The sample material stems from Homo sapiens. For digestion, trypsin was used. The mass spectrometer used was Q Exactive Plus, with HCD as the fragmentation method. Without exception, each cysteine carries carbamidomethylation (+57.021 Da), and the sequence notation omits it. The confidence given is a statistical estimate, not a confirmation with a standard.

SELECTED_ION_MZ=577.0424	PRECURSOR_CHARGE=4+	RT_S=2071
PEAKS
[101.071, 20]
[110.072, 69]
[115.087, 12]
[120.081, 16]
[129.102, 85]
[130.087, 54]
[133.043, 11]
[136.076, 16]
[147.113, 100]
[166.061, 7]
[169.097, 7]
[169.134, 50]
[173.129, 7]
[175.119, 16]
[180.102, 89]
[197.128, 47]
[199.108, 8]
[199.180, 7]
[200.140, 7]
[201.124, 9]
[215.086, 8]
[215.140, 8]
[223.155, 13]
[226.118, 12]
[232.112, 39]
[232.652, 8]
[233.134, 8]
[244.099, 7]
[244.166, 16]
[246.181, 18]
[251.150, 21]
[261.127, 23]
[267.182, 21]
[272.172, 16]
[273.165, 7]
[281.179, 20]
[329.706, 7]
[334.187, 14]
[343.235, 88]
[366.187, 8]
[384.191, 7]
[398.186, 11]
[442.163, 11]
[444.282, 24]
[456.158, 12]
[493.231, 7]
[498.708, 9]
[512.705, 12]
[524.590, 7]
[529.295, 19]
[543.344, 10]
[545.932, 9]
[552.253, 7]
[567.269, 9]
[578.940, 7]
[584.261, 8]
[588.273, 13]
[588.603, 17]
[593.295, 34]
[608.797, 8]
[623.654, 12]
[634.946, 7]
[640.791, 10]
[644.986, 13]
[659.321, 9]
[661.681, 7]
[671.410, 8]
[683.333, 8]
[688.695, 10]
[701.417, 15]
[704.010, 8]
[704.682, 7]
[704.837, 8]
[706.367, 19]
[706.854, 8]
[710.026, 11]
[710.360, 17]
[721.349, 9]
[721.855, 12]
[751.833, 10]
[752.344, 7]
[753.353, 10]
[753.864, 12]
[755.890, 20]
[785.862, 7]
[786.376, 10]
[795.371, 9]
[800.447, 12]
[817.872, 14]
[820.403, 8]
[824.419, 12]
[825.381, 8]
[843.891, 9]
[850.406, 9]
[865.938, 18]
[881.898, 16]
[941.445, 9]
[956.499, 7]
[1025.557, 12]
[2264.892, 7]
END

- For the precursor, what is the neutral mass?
  In daltons, 2304.140, from (m/z − 1.00728) × 4.

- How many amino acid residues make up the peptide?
  Residue count: 19.

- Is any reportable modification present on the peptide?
  Modified: yes (oxidation on M2 and oxidation on M5).

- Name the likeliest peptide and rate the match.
  LM(ox)LHM(ox)HVDRDPQEQVTPVK
Confidence: almost certain

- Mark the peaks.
  147.113 -> y1, 246.181 -> y2, 343.235 -> y3, 444.282 -> y4, 543.344 -> y5, 671.410 -> y6, 800.447 -> y7, 1025.557 -> y9, 706.367 -> y12(2+), 755.890 -> y13(2+), 824.419 -> y14(2+), 261.127 -> b2, 795.371 -> b6, 398.186 -> b6(2+), 640.791 -> b10(2+), 753.353 -> b12(2+), 817.872 -> b13(2+), 881.898 -> b14(2+), 588.273 -> b14(3+), 129.102 -> y1-H2O, 130.087 -> y1-NH3, 197.128 -> b2-CH4SO, 233.134 -> a2, 683.333 -> int(PQEQVT), 101.071 -> Q immonium, 110.072 -> H immonium, 588.603 -> b14(3+) 13C